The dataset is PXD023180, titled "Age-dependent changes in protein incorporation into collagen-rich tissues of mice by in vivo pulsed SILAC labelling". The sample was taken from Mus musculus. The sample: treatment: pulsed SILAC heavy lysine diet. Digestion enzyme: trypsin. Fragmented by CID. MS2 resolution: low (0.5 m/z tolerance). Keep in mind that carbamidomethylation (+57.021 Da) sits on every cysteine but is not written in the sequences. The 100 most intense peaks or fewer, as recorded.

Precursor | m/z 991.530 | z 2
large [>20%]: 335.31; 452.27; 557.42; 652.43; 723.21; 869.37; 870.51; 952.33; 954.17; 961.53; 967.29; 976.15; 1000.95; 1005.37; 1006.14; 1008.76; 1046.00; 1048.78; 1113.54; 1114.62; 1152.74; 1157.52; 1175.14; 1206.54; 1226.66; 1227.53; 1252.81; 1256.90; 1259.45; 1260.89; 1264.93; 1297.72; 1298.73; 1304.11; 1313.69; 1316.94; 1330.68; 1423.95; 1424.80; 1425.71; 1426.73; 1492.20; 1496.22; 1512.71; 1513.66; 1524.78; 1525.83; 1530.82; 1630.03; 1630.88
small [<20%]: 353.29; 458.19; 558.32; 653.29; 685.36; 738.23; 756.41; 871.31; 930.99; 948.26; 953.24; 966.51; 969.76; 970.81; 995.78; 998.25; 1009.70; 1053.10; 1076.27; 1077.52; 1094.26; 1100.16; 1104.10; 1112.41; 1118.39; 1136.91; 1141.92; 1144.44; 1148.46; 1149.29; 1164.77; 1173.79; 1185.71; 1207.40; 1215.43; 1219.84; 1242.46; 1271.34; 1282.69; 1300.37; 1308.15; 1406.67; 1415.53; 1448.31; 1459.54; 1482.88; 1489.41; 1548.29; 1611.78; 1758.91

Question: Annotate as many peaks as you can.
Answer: 353.29 is y3, 452.27 is y4, 458.19 is b5, 557.42 is b6 or y10++, 652.43 is y6, 653.29 is y6 13C, 685.36 is b7, 756.41 is b8, 869.37 is b9, 870.51 is y8, 871.31 is y8 13C, 948.26 is y18++, 966.51 is b10-H2O, 1112.41 is b11, 1113.54 is y10, 1114.62 is y10 13C, 1226.66 is y11, 1227.53 is y11 13C, 1297.72 is y12, 1298.73 is y12 13C, 1330.68 is b13, 1425.71 is y13, 1426.73 is y13 13C, 1512.71 is b15-H2O, 1513.66 is b15-NH3, 1524.78 is y14, 1530.82 is b15, 1611.78 is b16-H2O, 1758.91 is b17

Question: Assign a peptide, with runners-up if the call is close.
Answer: {"SGELAVQALDQFATVVEAK(+6.02)": "secure, 99%"}

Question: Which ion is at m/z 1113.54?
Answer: For m/z 1113.54, the assignment is y10: the last 10 residues (DQFATVVEAK), charge 1+.

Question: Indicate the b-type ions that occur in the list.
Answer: b5, b7, b8, b9, b11, b13, b15 and b17.